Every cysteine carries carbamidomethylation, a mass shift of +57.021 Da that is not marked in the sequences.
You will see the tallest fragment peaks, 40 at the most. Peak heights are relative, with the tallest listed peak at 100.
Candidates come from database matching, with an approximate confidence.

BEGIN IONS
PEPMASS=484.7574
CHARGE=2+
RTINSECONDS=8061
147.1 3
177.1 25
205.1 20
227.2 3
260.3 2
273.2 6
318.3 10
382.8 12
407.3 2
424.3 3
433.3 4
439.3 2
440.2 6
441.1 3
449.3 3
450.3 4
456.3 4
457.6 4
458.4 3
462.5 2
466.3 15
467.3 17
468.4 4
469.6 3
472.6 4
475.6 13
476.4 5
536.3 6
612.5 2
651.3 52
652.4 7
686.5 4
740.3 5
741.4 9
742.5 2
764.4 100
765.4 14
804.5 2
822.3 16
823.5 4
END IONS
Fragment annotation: y1 = 147.1 | a2 = 177.1 | b2 = 205.1 | y2 = 260.3 | b3 = 318.3 | y6 2+ = 382.8 | y3 = 407.3 | b4 = 433.3 | y7 2+ = 456.3 | p-H2O 2+ = 475.6 | y4 = 536.3 | y5 = 651.3 | y5 13C = 652.4 | y6 = 764.4 | y6 13C = 765.4 | b7-H2O = 804.5 | b7 = 822.3 | b7 13C = 823.5
Best hit: GFLDEFIK
Conf.: 0.99
Modified residues: none
Elemental formula: C47H69N9O13
Error: -1.3 ppm
Intensity explained: 73%
Bond coverage: 7 of 7
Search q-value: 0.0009
Precursor neutral mass: 967.500 Da
Order not shown by the fragments: none

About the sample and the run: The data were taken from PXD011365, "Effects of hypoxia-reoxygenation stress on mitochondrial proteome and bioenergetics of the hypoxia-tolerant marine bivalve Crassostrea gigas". The sample was taken from Magallana gigas. Sample details: material: gill mitochondria; extract: phosphoprotein-enriched mitochondrial proteins. The digestion used trypsin. Precursor fragmentation: CID. MS2 resolution: low (0.5 m/z tolerance).